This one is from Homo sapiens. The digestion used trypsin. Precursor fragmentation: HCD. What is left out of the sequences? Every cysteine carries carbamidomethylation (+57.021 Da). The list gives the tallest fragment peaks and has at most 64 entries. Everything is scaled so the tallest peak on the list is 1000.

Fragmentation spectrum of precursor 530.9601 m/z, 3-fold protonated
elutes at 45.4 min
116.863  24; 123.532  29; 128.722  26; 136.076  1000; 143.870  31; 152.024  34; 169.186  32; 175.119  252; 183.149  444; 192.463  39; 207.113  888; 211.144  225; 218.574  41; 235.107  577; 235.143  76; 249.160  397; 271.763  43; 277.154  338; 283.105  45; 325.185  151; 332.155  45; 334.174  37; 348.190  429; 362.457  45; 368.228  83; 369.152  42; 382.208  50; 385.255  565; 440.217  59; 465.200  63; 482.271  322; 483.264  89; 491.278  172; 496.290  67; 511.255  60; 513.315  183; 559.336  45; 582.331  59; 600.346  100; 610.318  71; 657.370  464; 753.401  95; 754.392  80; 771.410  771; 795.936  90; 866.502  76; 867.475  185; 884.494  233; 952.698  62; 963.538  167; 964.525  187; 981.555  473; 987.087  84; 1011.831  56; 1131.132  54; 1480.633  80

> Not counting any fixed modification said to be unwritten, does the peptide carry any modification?
None to report.

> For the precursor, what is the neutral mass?
In daltons, 1589.858, from (m/z − 1.00728) × 3.

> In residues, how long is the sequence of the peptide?
14 amino acid residues.

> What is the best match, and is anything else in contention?
AYLYVPLNGSQPIR (near certain, 99%)

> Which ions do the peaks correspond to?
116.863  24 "?"; 123.532  29 "?"; 128.722  26 "?"; 136.076  1000 "imm. Y"; 143.870  31 "?"; 152.024  34 "?"; 169.186  32 "?"; 175.119  252 "y1"; 183.149  444 "PL-CO internal"; 192.463  39 "?"; 207.113  888 "a2"; 211.144  225 "PL internal"; 218.574  41 "?"; 235.107  577 "b2"; 235.143  76 "?"; 249.160  397 "YL-CO internal"; 271.763  43 "?"; 277.154  338 "YL internal"; 283.105  45 "?"; 325.185  151 "PLN internal"; 332.155  45 "?"; 334.174  37 "?"; 348.190  429 "b3"; 362.457  45 "?"; 368.228  83 "y3-NH3"; 369.152  42 "?"; 382.208  50 "PLNG internal"; 385.255  565 "y3"; 440.217  59 "YLY internal"; 465.200  63 "?"; 482.271  322 "y9-H2O(2+)"; 483.264  89 "a4"; 491.278  172 "y9(2+)"; 496.290  67 "y4-NH3"; 511.255  60 "b4"; 513.315  183 "y4"; 559.336  45 "?"; 582.331  59 "y5-H2O"; 600.346  100 "y5"; 610.318  71 "b5"; 657.370  464 "y6"; 753.401  95 "y7-H2O"; 754.392  80 "?"; 771.410  771 "y7"; 795.936  90 "precursor(2+)"; 866.502  76 "?"; 867.475  185 "y8-NH3"; 884.494  233 "y8"; 952.698  62 "?"; 963.538  167 "y9-H2O"; 964.525  187 "y9-NH3"; 981.555  473 "y9"; 987.087  84 "?"; 1011.831  56 "?"; 1131.132  54 "?"; 1480.633  80 "?"

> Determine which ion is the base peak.
m/z 136.076 = imm. Y; the immonium ion of tyrosine.

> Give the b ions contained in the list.
b2, b3, b4 and b5.